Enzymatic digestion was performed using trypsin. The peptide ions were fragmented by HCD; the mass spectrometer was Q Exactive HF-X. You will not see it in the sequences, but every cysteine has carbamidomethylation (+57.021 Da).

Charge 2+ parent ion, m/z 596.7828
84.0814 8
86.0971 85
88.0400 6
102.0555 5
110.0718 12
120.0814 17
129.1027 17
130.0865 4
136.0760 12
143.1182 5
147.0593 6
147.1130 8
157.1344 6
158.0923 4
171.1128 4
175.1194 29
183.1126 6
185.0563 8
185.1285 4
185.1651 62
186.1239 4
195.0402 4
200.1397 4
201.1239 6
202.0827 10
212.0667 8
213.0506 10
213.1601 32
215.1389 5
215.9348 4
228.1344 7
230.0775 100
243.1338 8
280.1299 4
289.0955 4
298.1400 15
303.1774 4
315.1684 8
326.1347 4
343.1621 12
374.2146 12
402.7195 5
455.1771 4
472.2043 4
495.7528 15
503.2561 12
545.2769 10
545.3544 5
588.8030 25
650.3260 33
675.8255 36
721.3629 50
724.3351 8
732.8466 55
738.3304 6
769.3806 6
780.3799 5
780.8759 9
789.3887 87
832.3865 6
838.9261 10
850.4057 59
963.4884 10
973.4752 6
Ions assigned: 86.0971 (imm(L/I)) | 88.0400 (a1) | 102.0555 (imm(E)) | 120.0814 (imm(F)) | 158.0923 (y1-NH3) | 175.1194 (y1) | 200.1397 (internal NI-CO) | 202.0827 (a2) | 212.0667 (b2-H2O) | 213.0506 (b2-NH3) | 215.1389 (internal IE-CO) | 228.1344 (internal NI) | 230.0775 (b2) | 243.1338 (internal IE) | 303.1774 (y2) | 315.1684 (a3) | 326.1347 (b3-NH3) | 343.1621 (b3) | 374.2146 (y3) | 455.1771 (b4-NH3) | 472.2043 (b4) | 503.2561 (y4) | 650.3260 (y5) | 721.3629 (y6) | 850.4057 (y7) | 963.4884 (y8)
Candidate sequences:
* DNIEAFEAQR (very strong)
Modified residues: none | Chemical formula: C50H77N15O19 | Intensity explained: 49% | Backbone bonds with an ion: 8 of 9 | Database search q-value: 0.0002